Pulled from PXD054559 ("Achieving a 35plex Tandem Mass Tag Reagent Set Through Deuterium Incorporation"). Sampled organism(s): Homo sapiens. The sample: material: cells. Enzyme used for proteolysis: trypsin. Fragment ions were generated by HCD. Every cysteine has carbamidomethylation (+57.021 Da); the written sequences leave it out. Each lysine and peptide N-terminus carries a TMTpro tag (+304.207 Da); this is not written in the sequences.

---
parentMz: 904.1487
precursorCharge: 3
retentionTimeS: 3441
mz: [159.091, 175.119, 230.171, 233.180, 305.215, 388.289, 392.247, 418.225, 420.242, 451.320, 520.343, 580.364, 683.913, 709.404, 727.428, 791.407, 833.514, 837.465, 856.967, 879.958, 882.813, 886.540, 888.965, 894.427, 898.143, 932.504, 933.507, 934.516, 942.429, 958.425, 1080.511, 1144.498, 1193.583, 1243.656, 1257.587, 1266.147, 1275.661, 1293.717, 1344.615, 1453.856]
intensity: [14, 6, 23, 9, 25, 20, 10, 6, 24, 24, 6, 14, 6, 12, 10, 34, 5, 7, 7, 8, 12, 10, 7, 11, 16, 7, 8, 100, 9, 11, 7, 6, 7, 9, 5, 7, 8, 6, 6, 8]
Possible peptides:
  DM(+15.99)GYGNWISKPQEEK | 99%
PTMs: oxidation on M2
Chemical formula: C102[13C]21H191N23[15N]6O36S
Theoretical neutral mass: 2709.4254 Da
Error: -0.4 ppm
Explained intensity: 67%
Backbone bonds with an ion: 10 of 14
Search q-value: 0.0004
From protein: Double-stranded RNA-specific adenosine deaminase (ADAR, P55265)
Residues: 1205-1219
Peak assignments:
- 159.091: imm. W
- 305.215: cleaved tag
- 392.247: a1
- 420.242: b1
- 451.320: y1
- 520.343: internal SK
- 580.364: y2
- 683.913: y6++
- 709.404: y3
- 727.428: y7++
- 837.465: y4
- 879.958: b10-H2O++
- 882.813: prec-CH4SO+++
- 888.965: b10++
- 894.427: b6-CH4SO
- 898.143: prec-H2O+++
- 934.516: y5
- 958.425: b6
- 1080.511: b7-CH4SO
- 1144.498: b7
- 1193.583: b8-CH4SO
- 1257.587: b8
- 1344.615: b9
- 1453.856: y7